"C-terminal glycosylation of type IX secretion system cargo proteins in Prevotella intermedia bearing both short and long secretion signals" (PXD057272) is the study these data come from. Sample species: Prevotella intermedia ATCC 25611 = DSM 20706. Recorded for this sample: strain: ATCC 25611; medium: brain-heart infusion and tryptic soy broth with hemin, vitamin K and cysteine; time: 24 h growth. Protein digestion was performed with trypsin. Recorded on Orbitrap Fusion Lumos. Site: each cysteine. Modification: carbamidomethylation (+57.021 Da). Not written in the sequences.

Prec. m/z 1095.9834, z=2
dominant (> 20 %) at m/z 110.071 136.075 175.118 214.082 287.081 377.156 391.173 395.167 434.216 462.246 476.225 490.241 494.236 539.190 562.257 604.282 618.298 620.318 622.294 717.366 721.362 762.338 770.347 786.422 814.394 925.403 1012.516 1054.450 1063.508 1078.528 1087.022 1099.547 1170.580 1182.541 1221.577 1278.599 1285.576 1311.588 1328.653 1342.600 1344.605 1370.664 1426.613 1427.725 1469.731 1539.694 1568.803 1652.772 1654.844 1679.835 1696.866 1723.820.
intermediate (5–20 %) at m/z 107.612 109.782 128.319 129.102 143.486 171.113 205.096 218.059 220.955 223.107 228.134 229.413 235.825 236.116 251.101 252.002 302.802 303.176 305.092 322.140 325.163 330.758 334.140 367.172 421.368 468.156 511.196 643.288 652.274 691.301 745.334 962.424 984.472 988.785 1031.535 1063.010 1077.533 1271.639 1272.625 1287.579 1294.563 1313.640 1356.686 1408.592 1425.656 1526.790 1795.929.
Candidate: GCSYAIIDEKEYAETGNDR (0.99)
Monoisotopic mass: 2189.9535 Da | Precursor error: -0.6 ppm | Explained intensity: 32% | Cleavages seen: 14 of 18 | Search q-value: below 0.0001 | Protein match: UDP-N-acetylmuramoyl-tripeptide--D-alanyl-D-alanine ligase (murF, A0A2G9IH19) | Protein positions: 50-68 | Protein's organism: Prevotella intermedia | Stretches of unproven order: G1-C2, T15-D18
Annotation:
  136.075 imm Y
  175.118 y1
  218.059 b2
  287.081 b3-18
  305.092 b3
  322.140 SYA internal
  468.156 b4
  511.196 a5
  539.190 b5
  562.257 y5
  652.274 b6
  691.301 y6
  762.338 y7
  770.347 y13(2+)
  925.403 y8
  1054.450 y9
  1182.541 y10
  1294.563 y11-17
  1311.588 y11
  1408.592 y12-18
  1426.613 y12
  1539.694 y13
  1652.772 y14
  1723.820 y15